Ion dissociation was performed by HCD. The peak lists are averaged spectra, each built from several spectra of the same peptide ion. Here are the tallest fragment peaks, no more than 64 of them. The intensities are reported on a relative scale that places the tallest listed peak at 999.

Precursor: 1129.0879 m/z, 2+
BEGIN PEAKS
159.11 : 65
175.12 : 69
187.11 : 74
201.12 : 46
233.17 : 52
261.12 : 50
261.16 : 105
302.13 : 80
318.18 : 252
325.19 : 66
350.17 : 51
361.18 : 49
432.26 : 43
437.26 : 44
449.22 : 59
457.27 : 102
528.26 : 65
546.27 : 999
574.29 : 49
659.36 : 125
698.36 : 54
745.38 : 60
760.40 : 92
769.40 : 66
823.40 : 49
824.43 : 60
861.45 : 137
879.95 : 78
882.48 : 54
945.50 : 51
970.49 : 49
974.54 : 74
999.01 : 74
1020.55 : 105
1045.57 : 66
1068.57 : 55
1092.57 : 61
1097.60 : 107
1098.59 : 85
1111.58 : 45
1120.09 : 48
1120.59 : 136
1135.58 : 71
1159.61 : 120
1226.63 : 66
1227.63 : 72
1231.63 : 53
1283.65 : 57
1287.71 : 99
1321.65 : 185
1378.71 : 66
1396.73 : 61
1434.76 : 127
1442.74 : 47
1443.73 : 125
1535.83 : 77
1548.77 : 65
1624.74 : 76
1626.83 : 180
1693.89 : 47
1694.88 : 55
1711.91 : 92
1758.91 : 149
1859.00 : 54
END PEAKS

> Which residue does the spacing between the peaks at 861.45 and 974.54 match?
With a residue mass of 113.08, leucine or isoleucine (L/I) matches the gap of 113.09.

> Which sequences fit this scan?
FLGFEQTFKNALTTLPMGGGK
Conf.: 99%
Lower-ranked matches: none found

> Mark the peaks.
187.11 -> y2-NH3, 233.17 -> a2, 261.16 -> b2, 318.18 -> b3, 449.22 -> y5, 546.27 -> y6, 659.36 -> y7, 760.40 -> y8, 823.40 -> b7, 861.45 -> y9, 974.54 -> y10, 999.01 -> b18++, 1045.57 -> y11, 1120.09 -> precursor-H2O++, 1120.59 -> precursor-NH3++, 1159.61 -> y12, 1283.65 -> b11, 1287.71 -> y13, 1378.71 -> b12-H2O, 1396.73 -> b12, 1535.83 -> y15, 1693.89 -> b15-H2O, 1694.88 -> b15-NH3, 1711.91 -> b15